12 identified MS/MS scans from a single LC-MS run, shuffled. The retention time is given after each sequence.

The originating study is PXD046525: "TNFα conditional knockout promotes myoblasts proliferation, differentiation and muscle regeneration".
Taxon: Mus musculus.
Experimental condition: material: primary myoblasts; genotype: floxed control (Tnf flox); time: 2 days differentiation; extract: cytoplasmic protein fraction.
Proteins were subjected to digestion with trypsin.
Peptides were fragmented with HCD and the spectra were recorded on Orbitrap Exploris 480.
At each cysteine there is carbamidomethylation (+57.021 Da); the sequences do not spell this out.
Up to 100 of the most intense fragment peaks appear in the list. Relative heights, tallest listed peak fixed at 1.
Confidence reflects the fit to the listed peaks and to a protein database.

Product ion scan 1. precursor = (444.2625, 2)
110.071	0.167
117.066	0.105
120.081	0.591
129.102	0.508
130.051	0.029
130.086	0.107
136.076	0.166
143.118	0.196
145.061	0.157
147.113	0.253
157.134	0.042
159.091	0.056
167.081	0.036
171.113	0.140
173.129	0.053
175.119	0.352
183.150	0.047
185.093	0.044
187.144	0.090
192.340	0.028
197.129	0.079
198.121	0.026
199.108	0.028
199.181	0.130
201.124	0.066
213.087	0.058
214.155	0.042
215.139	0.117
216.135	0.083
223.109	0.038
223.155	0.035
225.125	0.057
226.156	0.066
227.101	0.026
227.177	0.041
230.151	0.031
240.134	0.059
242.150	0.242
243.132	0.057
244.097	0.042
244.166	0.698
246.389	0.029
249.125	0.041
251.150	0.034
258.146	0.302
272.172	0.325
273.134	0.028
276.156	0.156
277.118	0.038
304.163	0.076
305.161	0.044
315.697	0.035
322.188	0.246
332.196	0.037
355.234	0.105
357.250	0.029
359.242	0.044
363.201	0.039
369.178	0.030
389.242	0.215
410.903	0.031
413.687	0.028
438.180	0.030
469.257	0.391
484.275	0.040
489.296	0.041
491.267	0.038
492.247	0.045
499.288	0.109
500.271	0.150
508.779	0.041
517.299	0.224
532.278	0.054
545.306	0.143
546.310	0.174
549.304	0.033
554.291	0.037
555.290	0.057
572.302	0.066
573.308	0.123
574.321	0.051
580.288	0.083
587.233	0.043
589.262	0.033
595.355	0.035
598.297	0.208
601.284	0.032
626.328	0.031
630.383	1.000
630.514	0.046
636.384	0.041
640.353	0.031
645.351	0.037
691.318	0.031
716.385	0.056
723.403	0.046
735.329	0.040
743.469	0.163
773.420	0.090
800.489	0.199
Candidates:
1) SGIIQLEK (prob. 0.99)
Peak assignments:
117.066  a2
129.102  y1-H2O
130.086  y1-NH3
145.061  b2
147.113  y1
230.151  a3
240.134  b3-H2O
258.146  b3
276.156  y2
315.697  y5(2+)
355.234  int(IIQ)
389.242  y3
484.275  int(IQLE)
499.288  b5
500.271  y4-NH3
517.299  y4
630.383  y5
723.403  b7-H2O
743.469  y6
800.489  y7
Elution time: 34.2 minutes

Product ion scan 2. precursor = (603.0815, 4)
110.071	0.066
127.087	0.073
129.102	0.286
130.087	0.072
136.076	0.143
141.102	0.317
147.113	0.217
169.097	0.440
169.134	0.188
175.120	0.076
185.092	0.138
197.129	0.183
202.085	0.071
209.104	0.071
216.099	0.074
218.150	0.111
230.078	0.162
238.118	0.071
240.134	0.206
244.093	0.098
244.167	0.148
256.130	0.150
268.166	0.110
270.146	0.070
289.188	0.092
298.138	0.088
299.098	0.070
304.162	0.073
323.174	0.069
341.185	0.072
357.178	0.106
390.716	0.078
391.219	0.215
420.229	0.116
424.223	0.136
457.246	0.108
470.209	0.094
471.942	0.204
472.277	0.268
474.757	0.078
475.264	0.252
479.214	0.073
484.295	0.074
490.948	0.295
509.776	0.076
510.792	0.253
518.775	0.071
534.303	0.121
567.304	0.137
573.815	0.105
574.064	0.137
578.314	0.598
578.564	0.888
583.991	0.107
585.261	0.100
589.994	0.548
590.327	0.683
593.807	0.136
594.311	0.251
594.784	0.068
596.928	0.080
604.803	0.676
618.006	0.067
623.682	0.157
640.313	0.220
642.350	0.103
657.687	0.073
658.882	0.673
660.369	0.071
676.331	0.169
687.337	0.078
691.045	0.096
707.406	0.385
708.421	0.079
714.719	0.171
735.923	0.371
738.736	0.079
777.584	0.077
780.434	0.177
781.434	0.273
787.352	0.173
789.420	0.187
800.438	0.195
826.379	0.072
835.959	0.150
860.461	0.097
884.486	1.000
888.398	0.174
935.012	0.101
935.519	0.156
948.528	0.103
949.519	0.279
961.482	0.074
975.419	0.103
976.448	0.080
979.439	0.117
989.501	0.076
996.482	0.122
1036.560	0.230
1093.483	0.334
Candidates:
1) VPAATTTPAEGPPAKPGSHTLRPR (prob. 0.99)
Peak assignments:
110.071  imm. H
169.134  a2
175.120  y1
197.129  b2
240.134  int(PAA)
268.166  b3
270.146  int(TPA)
298.138  int(PAE)
323.174  int(GPPA)
341.185  int(PAAT)
471.942  y13(3+)
472.277  y13(3+)+i
490.948  y14(3+)
510.792  y9(2+)
578.314  y23(4+)
578.564  y23(4+)+i
589.994  y17(3+)
590.327  y17(3+)+i
623.682  y18(3+)
642.350  b7
658.882  y12(2+)
691.045  y20(3+)
707.406  y13(2+)
714.719  y21(3+)
735.923  y14(2+)
800.438  y15(2+)
835.959  y16(2+)
884.486  y17(2+)
935.012  y18(2+)
935.519  y18(2+)+i
Elution time: 16.5 minutes

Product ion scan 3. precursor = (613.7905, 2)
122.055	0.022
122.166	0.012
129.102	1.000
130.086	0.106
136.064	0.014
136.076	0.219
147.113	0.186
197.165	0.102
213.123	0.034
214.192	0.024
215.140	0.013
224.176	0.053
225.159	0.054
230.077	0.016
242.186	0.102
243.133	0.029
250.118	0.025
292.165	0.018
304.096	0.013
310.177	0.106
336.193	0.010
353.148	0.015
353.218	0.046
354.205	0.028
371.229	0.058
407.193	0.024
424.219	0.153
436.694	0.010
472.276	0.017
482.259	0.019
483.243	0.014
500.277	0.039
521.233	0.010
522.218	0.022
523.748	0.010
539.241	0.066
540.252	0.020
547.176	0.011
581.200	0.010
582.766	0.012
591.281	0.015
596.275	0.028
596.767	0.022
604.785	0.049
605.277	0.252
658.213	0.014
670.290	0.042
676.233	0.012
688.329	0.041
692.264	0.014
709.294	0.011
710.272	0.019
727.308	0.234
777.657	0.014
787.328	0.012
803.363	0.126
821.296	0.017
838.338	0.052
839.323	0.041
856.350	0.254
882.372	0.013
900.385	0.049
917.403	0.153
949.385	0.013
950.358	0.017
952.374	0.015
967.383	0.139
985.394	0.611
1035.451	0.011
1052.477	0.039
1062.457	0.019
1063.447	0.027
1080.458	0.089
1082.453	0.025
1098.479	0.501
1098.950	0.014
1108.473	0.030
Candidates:
1) KLEEGMDNYK (prob. 0.99)
Peak assignments:
129.102  y1-H2O
130.086  y1-NH3
136.076  imm. Y
147.113  y1
214.192  a2
215.140  int(LE-CO)
224.176  b2-H2O
225.159  b2-NH3
230.077  int(DN)
242.186  b2
243.133  int(LE)
292.165  y2-H2O
304.096  int(GMD)
310.177  y2
353.218  b3-H2O
354.205  b3-NH3
371.229  b3
407.193  y3-NH3
424.219  y3
482.259  b4-H2O
483.243  b4-NH3
521.233  y4-H2O
522.218  y4-NH3
539.241  y4
604.785  parent-H2O(2+)
605.277  parent-NH3(2+)
670.290  y5
688.329  b6
709.294  y6-H2O
727.308  y6
803.363  b7
838.338  y7-H2O
839.323  y7-NH3
856.350  y7
900.385  b8-NH3
917.403  b8
967.383  y8-H2O
985.394  y8
1052.477  a9
1062.457  b9-H2O
1063.447  b9-NH3
1080.458  b9
1098.479  y9
Elution time: 12.2 minutes

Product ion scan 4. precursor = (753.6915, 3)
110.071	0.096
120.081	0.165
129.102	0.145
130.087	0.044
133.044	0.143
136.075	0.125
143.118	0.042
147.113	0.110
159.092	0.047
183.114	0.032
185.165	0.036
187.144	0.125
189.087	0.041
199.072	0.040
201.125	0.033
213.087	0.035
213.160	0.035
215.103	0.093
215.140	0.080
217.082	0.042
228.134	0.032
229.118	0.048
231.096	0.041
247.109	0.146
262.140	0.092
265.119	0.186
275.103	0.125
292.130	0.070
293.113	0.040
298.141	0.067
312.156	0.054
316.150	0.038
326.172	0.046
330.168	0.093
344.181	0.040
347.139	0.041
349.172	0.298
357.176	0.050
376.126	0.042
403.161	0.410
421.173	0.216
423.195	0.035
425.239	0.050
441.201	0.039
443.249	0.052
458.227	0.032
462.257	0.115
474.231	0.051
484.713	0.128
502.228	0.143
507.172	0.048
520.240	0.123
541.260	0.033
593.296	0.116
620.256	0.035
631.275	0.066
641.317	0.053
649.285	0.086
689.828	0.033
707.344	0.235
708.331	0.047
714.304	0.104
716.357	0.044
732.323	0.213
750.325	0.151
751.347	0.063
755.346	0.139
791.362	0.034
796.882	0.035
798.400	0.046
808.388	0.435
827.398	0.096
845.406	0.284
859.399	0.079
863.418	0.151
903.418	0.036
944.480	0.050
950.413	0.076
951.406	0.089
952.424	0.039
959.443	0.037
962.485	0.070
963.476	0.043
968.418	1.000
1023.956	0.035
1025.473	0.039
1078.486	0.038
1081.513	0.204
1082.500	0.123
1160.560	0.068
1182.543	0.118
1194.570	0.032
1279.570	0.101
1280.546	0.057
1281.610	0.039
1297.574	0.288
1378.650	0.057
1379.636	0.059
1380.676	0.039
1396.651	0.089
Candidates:
1) EYQVETIVDTLCTNMLSDK (prob. 0.99)
Peak assignments:
129.102  y1-H2O
130.087  y1-NH3
133.044  imm. C(cam)
136.075  imm. Y
147.113  y1
183.114  int(LS-H2O)
185.165  int(IV-CO)
187.144  int(TI-CO)
189.087  int(DT-CO)
199.072  int(DT-H2O)
201.125  int(LS)
213.087  int(ET-H2O)
213.160  int(IV)
215.103  int(VD)
215.140  int(TI)
217.082  int(DT)
228.134  int(QV)
229.118  int(VE)
231.096  int(ET)
262.140  y2
265.119  a2
275.103  b2-H2O
292.130  int(YQ)
293.113  b2
298.141  int(VDT-H2O)
312.156  int(VET-H2O)
316.150  int(VDT)
326.172  int(ETI-H2O)
330.168  int(VET)
344.181  int(ETI)
347.139  int(TNM)
349.172  y3
357.176  int(QVE)
403.161  b3-H2O
421.173  b3
443.249  int(VETI)
458.227  int(QVET)
462.257  y4
484.713  y8(2+)
502.228  b4-H2O
507.172  int(CTNM)
520.240  b4
541.260  y9(2+)
593.296  y5
631.275  b5-H2O
649.285  b5
689.828  y12-H2O(2+)
707.344  y6
732.323  b6-H2O
750.325  b6
791.362  y7-NH3
796.882  y14-H2O(2+)
808.388  y7
845.406  b7-H2O
863.418  b7
944.480  b8-H2O
950.413  y8-H2O
951.406  y8-NH3
962.485  b8
968.418  y8
1081.513  y9
1160.560  b10-H2O
1182.543  y10
1279.570  y11-H2O
1280.546  y11-NH3
1297.574  y11
1378.650  y12-H2O
1379.636  y12-NH3
1396.651  y12
Elution time: 85.0 minutes

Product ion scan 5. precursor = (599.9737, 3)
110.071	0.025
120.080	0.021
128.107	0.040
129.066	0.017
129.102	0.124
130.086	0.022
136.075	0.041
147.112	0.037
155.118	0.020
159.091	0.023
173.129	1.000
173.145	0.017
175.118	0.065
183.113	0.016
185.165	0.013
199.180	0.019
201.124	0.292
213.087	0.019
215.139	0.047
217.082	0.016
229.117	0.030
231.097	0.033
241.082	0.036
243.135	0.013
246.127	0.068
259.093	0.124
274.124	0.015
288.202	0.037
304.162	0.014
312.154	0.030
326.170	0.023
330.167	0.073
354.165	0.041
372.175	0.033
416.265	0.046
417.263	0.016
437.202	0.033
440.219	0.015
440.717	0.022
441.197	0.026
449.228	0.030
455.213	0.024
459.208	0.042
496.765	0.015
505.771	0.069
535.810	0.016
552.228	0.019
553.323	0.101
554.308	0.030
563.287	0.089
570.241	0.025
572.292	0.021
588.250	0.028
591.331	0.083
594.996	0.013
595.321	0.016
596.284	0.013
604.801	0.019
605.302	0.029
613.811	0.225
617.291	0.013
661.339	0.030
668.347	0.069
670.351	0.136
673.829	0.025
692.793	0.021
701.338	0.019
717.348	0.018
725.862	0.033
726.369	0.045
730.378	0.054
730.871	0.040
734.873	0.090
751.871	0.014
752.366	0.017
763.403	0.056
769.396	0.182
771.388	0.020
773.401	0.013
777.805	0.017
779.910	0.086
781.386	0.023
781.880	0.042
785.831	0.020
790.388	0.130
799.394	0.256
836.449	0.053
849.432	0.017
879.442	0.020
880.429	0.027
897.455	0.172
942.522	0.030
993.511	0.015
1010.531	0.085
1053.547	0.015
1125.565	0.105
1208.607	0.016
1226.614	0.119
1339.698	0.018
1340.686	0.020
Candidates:
1) TVEELTDLQTDHQLR (prob. 0.99)
Peak assignments:
110.071  imm. H
173.129  a2
175.118  y1
183.113  b2-H2O
201.124  b2
215.139  int(LT)
217.082  int(TD)
229.117  int(VE)
231.097  int(EE-CO)
241.082  int(EE-H2O)
243.135  int(EL)
259.093  int(EE)
288.202  y2
312.154  b3-H2O
330.167  b3
354.165  int(EEL-H2O)
372.175  int(EEL)
416.265  y3
440.717  y7-NH3(2+)
441.197  b4-H2O
449.228  y7(2+)
459.208  b4
496.765  y8-H2O(2+)
505.771  y8(2+)
553.323  y4
563.287  y9(2+)
572.292  b5
604.801  y10-H2O(2+)
605.302  y10-NH3(2+)
613.811  y10(2+)
668.347  y5
670.351  y11(2+)
725.862  y12-H2O(2+)
726.369  y12-H2O(2+)+i
734.873  y12(2+)
752.366  y6-NH3
769.396  y6
790.388  y13-H2O(2+)
799.394  y13(2+)
879.442  y7-H2O
880.429  y7-NH3
897.455  y7
993.511  y8-NH3
1010.531  y8
1125.565  y9
1208.607  y10-H2O
1226.614  y10
1339.698  y11
Elution time: 41.3 minutes

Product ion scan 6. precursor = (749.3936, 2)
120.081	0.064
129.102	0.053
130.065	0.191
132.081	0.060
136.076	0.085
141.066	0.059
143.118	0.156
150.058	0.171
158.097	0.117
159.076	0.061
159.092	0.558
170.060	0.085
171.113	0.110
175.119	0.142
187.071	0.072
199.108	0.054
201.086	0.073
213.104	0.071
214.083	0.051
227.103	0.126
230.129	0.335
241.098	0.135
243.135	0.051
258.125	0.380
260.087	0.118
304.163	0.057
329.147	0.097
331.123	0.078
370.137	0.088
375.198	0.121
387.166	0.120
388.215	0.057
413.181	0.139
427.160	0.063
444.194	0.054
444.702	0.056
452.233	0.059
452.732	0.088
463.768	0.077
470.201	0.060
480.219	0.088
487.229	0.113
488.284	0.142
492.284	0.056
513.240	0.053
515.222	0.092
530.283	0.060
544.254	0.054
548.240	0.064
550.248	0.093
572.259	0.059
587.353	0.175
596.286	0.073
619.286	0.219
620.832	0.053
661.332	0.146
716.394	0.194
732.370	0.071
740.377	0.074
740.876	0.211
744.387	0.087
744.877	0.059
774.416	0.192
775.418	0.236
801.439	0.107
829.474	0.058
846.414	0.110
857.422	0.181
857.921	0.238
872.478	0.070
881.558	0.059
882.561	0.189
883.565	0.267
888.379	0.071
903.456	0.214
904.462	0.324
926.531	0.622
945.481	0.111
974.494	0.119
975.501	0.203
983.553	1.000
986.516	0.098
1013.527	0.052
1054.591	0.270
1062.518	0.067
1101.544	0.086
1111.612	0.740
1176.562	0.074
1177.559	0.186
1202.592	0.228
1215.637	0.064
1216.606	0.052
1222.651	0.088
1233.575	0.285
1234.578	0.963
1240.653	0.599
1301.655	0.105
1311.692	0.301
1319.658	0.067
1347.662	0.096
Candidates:
1) WAEGAGPLEVLAER (prob. 0.99)
Peak assignments:
159.092  imm. W
175.119  y1
201.086  int(AE)
230.129  a2
243.135  int(LE)
258.125  b2
304.163  y2
329.147  int(AEGA)
375.198  y3
387.166  b3
463.768  y8(2+)
487.229  a5
488.284  y4
492.284  y9(2+)
515.222  b5
587.353  y5
620.832  y12(2+)
716.394  y6
740.377  parent-H2O(2+)
740.876  parent-NH3(2+)
829.474  y7
926.531  y8
983.553  y9
1054.591  y10
1111.612  y11
1222.651  y12-H2O
1240.653  y12
1311.692  y13
Looks chimeric with: ADGSSLPEWVTDNAGTLHFAR [z=3] - b2 187.071, b4 331.123, y4 530.283, y7 801.439, y8 872.478, y9 986.516, y10 1101.544, y11 1202.592, y12 1301.655
Elution time: 74.4 minutes

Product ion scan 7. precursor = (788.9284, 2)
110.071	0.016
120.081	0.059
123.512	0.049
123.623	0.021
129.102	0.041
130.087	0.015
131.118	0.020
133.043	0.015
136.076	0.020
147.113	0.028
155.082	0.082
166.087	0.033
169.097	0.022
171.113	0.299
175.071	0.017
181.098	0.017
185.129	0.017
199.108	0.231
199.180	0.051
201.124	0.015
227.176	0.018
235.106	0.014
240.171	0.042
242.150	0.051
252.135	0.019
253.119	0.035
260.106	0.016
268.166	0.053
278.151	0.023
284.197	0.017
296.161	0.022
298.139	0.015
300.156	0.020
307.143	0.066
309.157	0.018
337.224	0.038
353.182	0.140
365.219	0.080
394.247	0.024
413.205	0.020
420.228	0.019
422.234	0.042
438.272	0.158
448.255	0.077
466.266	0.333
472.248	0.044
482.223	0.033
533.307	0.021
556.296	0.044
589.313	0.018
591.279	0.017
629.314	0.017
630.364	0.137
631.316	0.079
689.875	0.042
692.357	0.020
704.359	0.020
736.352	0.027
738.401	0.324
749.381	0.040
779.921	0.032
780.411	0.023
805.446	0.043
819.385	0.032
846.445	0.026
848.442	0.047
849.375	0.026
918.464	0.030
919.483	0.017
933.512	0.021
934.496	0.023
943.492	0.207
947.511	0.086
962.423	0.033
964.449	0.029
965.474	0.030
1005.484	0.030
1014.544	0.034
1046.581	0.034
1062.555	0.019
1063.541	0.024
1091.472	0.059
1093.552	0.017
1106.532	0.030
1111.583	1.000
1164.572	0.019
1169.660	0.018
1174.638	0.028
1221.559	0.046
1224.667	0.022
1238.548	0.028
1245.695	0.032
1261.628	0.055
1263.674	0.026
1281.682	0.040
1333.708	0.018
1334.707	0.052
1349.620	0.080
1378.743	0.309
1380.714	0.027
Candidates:
1) TPPGIPAPSEPLLCK (prob. 0.99)
Peak assignments:
129.102  y1-H2O
130.087  y1-NH3
133.043  imm. C(cam)
147.113  y1
155.082  int(PG)
169.097  int(PA)
171.113  a2
181.098  b2-H2O
199.108  b2
199.180  int(LL-CO)
227.176  int(LL)
252.135  int(PPG)
268.166  a3
278.151  b3-H2O
296.161  b3
307.143  y2
353.182  b4
365.219  int(PPGI)
420.228  y3
438.272  a5
448.255  b5-H2O
466.266  b5
472.248  y8(2+)
482.223  int(PAPSE)
533.307  y4
556.296  y10(2+)
630.364  y5
689.875  y13(2+)
738.401  y14(2+)
779.921  parent-H2O(2+)
780.411  parent-NH3(2+)
846.445  y7
943.492  y8
1111.583  y10
1224.667  y11
1263.674  y12-H2O
1281.682  y12
1378.743  y13
Looks chimeric with: AMGAAQVVVTDLSASR [z=2] - b3 260.106, y7 749.381, y9 947.511, y10 1046.581, y11 1174.638
Elution time: 59.8 minutes

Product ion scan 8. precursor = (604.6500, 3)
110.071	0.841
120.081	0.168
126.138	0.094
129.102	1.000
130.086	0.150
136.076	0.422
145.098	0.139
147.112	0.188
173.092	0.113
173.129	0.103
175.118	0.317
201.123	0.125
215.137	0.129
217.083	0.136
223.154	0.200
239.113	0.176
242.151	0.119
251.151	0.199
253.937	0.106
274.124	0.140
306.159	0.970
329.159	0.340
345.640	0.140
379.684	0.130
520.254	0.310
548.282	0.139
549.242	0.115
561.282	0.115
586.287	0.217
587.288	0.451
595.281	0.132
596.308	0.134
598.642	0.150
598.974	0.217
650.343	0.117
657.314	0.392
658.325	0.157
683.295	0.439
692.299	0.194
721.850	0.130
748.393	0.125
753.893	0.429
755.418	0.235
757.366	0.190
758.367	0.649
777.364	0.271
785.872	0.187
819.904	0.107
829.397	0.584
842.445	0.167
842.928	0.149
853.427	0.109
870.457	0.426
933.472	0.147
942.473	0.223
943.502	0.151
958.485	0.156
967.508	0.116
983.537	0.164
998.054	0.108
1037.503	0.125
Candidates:
1) KLQEEELLATHVDMR (prob. 0.99)
Peak assignments:
110.071  imm. H
145.098  int(AT-CO)
173.092  int(AT)
175.118  y1
239.113  int(TH)
242.151  int(LQ)
306.159  y2
329.159  y5(2+)
379.684  y6(2+)
520.254  y4
598.642  parent-H2O(3+)
598.974  parent-NH3(3+)
657.314  y5
721.850  y12(2+)
753.893  b13(2+)
757.366  b6
758.367  y6
777.364  y13-NH3(2+)
785.872  y13(2+)
829.397  y7
853.427  b7-NH3
870.457  b7
942.473  y8
983.537  b8
Elution time: 43.0 minutes

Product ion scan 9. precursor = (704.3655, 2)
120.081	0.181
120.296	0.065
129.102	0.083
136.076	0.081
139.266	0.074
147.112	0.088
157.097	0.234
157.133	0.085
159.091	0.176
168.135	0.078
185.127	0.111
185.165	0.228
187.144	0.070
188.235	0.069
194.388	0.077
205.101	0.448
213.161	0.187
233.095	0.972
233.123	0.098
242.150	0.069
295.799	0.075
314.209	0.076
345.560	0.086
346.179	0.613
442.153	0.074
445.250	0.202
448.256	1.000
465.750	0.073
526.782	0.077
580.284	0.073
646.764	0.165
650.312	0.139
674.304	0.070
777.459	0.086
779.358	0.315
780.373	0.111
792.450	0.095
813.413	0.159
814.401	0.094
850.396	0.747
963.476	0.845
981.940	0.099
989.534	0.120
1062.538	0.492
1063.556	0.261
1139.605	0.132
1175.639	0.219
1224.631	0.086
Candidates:
1) TMIVLAESDPGFK (prob. 0.99)
Peak assignments:
120.081  imm. F
129.102  y1-H2O
147.112  y1
157.133  int(LA-CO)
185.127  int(LA)
185.165  int(IV-CO)
205.101  a2
213.161  int(IV)
233.095  b2
346.179  b3
445.250  b4
448.256  y4
650.312  y6
779.358  y7
850.396  y8
963.476  y9
1062.538  y10
1175.639  y11
Elution time: 61.9 minutes

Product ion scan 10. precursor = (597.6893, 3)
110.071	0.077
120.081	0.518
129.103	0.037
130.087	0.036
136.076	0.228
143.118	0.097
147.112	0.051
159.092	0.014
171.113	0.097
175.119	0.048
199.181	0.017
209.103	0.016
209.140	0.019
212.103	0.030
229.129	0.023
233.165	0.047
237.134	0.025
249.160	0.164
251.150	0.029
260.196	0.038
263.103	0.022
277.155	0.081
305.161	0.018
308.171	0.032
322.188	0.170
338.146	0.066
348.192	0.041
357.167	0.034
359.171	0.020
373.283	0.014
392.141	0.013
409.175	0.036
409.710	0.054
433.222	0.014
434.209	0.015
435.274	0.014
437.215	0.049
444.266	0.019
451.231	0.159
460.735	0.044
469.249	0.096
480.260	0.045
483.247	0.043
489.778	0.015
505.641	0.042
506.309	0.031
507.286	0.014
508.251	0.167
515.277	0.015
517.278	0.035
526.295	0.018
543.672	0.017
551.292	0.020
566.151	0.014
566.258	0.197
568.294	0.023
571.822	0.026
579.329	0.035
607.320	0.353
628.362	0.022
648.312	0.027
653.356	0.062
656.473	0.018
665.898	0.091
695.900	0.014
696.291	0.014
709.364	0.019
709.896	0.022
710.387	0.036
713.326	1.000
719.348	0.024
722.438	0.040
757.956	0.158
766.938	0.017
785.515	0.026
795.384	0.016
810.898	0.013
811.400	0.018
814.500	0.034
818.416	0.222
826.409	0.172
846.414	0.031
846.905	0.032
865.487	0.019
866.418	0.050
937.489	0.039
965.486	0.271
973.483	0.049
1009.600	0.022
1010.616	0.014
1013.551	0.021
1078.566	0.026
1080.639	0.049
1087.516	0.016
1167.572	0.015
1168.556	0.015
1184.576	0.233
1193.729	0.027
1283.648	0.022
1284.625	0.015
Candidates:
1) YLALHLASHELGLLLK (prob. 0.99)
Peak assignments:
110.071  imm. H
129.103  y1-H2O
130.087  y1-NH3
136.076  imm. Y
147.112  y1
249.160  a2
260.196  y2
277.155  b2
348.192  b3
373.283  y3
505.641  y14(3+)
568.294  b10(2+)
653.356  b12(2+)
656.473  y6
665.898  y12(2+)
709.896  b13(2+)
722.438  y13(2+)
757.956  y14(2+)
785.515  y7
814.500  y15(2+)
1009.600  y9
1080.639  y10
1193.729  y11
Elution time: 77.9 minutes

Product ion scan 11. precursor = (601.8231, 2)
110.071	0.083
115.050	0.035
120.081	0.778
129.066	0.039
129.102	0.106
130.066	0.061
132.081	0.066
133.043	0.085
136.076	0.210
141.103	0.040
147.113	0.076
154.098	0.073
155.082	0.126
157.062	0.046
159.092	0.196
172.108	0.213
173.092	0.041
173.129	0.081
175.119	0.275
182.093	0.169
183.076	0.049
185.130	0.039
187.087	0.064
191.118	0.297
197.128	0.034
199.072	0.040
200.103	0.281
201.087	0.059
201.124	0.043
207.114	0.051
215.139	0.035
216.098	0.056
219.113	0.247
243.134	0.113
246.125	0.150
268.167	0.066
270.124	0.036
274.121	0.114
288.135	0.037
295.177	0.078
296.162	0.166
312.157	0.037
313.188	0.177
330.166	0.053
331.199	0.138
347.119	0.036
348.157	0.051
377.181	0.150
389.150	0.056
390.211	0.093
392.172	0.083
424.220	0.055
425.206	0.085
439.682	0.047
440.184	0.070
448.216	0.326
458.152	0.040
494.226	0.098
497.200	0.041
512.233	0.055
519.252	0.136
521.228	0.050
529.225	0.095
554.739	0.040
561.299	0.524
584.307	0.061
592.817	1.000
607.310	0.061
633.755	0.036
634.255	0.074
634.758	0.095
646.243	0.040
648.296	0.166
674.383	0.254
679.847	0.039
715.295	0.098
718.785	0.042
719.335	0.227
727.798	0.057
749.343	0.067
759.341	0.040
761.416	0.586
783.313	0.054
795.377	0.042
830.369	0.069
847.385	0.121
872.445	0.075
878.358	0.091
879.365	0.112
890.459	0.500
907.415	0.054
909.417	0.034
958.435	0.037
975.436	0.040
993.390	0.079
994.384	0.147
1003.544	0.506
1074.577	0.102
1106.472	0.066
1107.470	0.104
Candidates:
1) QALESILASDR (prob. 0.99)
Peak assignments:
172.108  a2
173.129  int(SI-CO)
175.119  y1
182.093  b2-H2O
183.076  b2-NH3
185.130  int(AL)
200.103  b2
201.124  int(SI)
215.139  int(LE-CO)
243.134  int(LE)
295.177  b3-H2O
296.162  b3-NH3
312.157  int(LES-H2O)
313.188  b3
330.166  int(LES)
377.181  y3
424.220  b4-H2O
425.206  b4-NH3
448.216  y4
512.233  b5-NH3
561.299  y5
592.817  parent-H2O(2+)
674.383  y6
761.416  y7
872.445  y8-H2O
890.459  y8
1003.544  y9
1074.577  y10
Looks chimeric with: FAEWCLDYGEHGCR [z=3] - b2 219.113, b3 348.157, y3 392.172, y6 715.295, y7 878.358, y8 993.390, y9 1106.472
Elution time: 48.4 minutes

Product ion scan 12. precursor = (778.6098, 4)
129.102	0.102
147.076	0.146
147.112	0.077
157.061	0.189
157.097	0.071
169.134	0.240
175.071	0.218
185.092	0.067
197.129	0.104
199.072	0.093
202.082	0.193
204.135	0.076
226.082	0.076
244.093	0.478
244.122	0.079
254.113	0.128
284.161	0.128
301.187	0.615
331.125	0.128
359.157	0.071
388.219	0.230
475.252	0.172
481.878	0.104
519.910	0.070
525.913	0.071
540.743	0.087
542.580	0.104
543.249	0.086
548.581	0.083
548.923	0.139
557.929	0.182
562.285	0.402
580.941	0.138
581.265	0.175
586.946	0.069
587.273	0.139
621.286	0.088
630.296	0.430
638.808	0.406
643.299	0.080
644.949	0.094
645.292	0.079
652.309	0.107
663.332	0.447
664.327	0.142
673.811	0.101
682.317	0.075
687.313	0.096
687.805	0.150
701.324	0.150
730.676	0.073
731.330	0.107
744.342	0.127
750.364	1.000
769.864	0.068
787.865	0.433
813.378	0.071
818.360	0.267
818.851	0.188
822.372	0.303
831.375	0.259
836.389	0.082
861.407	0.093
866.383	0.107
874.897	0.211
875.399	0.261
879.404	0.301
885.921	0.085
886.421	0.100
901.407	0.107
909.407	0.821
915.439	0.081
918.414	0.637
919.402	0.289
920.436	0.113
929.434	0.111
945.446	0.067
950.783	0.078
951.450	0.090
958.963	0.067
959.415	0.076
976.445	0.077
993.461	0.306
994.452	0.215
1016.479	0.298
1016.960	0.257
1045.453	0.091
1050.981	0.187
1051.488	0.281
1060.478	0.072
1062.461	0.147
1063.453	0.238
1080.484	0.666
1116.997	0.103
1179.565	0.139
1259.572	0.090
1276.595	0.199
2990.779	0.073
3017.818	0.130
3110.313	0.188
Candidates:
1) SSSPSSPAAVNHHSSSDISPVSNESTSSSPGK (prob. 0.99)
Peak assignments:
129.102  y1-H2O
147.076  a2
147.112  y1
157.061  b2-H2O
157.097  int(SP-CO)
169.134  int(PV-CO)
175.071  b2
185.092  int(SP)
197.129  int(PV)
202.082  int(SN)
204.135  y2
244.093  b3-H2O
284.161  y3-NH3
301.187  y3
331.125  int(SNE)
359.157  b4
388.219  y4
475.252  y5
540.743  y11(2+)
562.285  y6
581.265  y12-H2O(2+)
621.286  b13-H2O(2+)
630.296  b13(2+)
638.808  y13(2+)
644.949  b20(3+)
663.332  y7
673.811  b14(2+)
682.317  y14(2+)
750.364  y8
787.865  y16-NH3(2+)
818.360  b17(2+)
831.375  y17-NH3(2+)
861.407  y9-H2O
866.383  b18-NH3(2+)
874.897  b18(2+)
875.399  b18(2+)+i
879.404  y9
909.407  b19-H2O(2+)
918.414  b19(2+)
950.783  y29(3+)
993.461  y10
1016.479  b21(2+)
1050.981  b22-H2O(2+)
1051.488  b22-NH3(2+)
1062.461  y11-H2O
1063.453  y11-NH3
1080.484  y11
1116.997  b23(2+)
1179.565  y12
1259.572  b13
1276.595  y13
Elution time: 16.8 minutes